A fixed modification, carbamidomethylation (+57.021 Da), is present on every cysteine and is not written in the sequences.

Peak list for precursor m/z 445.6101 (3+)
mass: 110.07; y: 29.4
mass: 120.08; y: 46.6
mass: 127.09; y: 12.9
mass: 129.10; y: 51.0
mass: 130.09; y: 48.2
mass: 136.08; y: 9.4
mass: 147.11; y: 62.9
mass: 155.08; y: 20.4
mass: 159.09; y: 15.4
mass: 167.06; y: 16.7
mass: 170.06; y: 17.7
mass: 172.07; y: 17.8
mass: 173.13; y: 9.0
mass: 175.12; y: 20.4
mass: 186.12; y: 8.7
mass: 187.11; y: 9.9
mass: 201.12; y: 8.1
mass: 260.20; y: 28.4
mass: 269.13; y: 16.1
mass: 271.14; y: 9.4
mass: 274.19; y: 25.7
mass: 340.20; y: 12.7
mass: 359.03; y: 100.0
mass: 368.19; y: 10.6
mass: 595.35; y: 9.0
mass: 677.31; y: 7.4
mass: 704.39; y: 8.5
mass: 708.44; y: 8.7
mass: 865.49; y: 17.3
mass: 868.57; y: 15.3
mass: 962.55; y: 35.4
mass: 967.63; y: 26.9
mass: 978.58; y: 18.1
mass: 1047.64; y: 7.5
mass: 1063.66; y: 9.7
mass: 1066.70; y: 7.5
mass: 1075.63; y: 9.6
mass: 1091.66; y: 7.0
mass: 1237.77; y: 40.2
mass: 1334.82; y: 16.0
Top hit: PGNVVLRPELLK (confident, 99%)
Chemical formula: C61H107N17O16
Mass error: +0.2 ppm
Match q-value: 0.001
From protein: Fructose-bisphosphate aldolase (fba2, A0ABY3Z4Z8)
Position in protein: 217-228
Observed mass: 1333.808 Da
Peak annotations: y1 = 147.11 | y2 = 260.20 | y7 = 868.57 | y8 = 967.63 | y9 = 1066.70 | y11 = 1237.77 | b2 = 155.08 | b3 = 269.13 | b4 = 368.19 | b9 = 962.55 | b10 = 1075.63 | y1-H2O = 129.10 | y1-NH3 = 130.09 | a2 = 127.09 | a10 = 1047.64 | precursor = 1334.82 | internal GNV = 271.14

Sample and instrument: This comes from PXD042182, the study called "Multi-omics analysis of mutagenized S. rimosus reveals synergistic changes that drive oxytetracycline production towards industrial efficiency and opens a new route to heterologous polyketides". The sample was sourced from Streptomyces rimosus subsp. rimosus. Conditions of this sample: material: cells. Digestion of the proteins employed trypsin. MS/MS acquired on Q Exactive HF. Fragment m/z values are singly charged equivalents where a charge could be assigned, and as recorded otherwise.